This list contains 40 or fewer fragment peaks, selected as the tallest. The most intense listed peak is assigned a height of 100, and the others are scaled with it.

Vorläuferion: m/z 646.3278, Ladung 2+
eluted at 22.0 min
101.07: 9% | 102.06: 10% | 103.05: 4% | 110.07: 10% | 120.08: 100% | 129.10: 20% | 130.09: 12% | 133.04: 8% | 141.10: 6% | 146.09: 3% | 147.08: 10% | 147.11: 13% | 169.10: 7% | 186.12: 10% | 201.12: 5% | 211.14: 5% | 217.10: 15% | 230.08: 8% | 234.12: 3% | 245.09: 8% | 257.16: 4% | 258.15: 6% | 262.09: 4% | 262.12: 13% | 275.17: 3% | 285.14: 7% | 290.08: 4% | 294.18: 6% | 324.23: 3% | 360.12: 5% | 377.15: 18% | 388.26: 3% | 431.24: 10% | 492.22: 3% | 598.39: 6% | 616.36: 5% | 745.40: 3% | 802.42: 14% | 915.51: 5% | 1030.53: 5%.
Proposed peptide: FNDLGEK[Carbamidomethyl]HFK
Certainty: medium, 70%
Explained peaks:
- 120.08: imm. F
- 129.10: y1-H2O
- 377.15: b3
- 802.42: y6
- 147.11: y1
- 262.12: b2
- 130.09: y1-NH3
- 110.07: imm. H
- 102.06: imm. E
- 431.24: y3
- 230.08: internal ND
- 245.09: b2-NH3
- 285.14: internal HF
- 294.18: y2
- 360.12: b3-NH3
- 616.36: y4
- 915.51: y7
- 1030.53: y8
- 745.40: y5
- 234.12: a2

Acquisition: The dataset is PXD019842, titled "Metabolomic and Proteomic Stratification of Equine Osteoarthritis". The sample was prepared from Equus caballus. Conditions of this sample: material: synovial fluid; extract: native (no depletion). Cleaved with trypsin. Recorded on Q Exactive.